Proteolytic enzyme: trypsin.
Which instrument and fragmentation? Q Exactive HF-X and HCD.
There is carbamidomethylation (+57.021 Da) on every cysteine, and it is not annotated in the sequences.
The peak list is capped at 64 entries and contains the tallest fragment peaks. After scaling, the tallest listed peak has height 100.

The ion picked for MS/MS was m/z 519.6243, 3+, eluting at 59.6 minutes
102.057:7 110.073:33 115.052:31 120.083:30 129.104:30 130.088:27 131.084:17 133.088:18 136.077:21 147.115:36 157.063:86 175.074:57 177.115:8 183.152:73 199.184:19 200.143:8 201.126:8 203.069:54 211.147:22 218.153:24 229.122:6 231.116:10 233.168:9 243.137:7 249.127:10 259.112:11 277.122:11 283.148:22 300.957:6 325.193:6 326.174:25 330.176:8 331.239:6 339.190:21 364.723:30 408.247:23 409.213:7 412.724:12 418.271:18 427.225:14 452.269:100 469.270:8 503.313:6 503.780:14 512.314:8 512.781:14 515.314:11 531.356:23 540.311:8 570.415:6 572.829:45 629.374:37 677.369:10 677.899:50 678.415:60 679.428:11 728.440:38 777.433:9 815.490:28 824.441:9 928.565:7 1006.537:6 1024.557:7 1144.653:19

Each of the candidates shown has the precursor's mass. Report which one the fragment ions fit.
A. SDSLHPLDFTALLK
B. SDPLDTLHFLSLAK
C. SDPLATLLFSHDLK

SDPLDTLHFLSLAK (B). The counts of b and y ions that match are 3 for A, 14 for B and 6 for C.

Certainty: almost certain, 99%
Fragment ions: 110.07 is immonium H, 120.08 is immonium F, 129.10 is y1-H2O, 130.09 is y1-NH3, 147.12 is y1, 175.07 is a2, 183.15 is internal-PL-CO, 200.14 is y2-H2O, 201.13 is y2-NH3, 203.07 is b2, 211.15 is internal-PL, 218.15 is y2, 229.12 is internal-LD, 326.17 is internal-DPL, 331.24 is y3, 408.25 is y7++, 418.27 is y4, 427.23 is internal-PLDT, 452.27 is y12+++, 515.31 is y9++, 531.36 is y5, 540.31 is internal-PLDTL, 572.83 is y10++, 629.37 is y11++, 677.37 is internal-PLDTLH, 677.90 is y12++, 815.49 is y7, 928.57 is y8, 1144.65 is y10